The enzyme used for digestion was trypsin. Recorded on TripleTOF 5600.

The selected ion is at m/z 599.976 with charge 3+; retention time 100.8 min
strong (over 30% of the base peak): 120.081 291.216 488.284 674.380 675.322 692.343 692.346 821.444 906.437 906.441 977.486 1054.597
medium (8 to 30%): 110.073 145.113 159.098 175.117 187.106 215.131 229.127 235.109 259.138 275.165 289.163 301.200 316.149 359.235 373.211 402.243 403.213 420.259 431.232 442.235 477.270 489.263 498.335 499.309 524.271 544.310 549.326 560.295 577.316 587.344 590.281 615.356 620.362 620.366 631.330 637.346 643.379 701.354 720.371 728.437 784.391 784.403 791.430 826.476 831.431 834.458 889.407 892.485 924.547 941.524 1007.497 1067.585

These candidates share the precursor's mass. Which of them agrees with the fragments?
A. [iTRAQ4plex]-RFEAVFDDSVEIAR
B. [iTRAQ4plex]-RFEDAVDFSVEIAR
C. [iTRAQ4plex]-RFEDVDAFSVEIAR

Candidate C: [iTRAQ4plex]-RFEDVDAFSVEIAR. The number of matched b and y ions is 7 for A, 10 for B and 14 for C.

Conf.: 99%
Ions assigned:
  120.081 immonium F
  175.117 y1
  187.106 SV internal
  229.127 y2-NH3
  289.163 b3++
  316.149 SVE internal
  359.235 y3
  488.284 y4
  549.326 a3
  560.295 b3-NH3
  577.316 b3
  587.344 y5
  674.380 y6
  675.322 b4-NH3
  692.346 b4
  791.430 b5
  821.444 y7
  889.407 b6-NH3
  892.485 y8
  906.441 b6
  977.486 b7
  1007.497 y9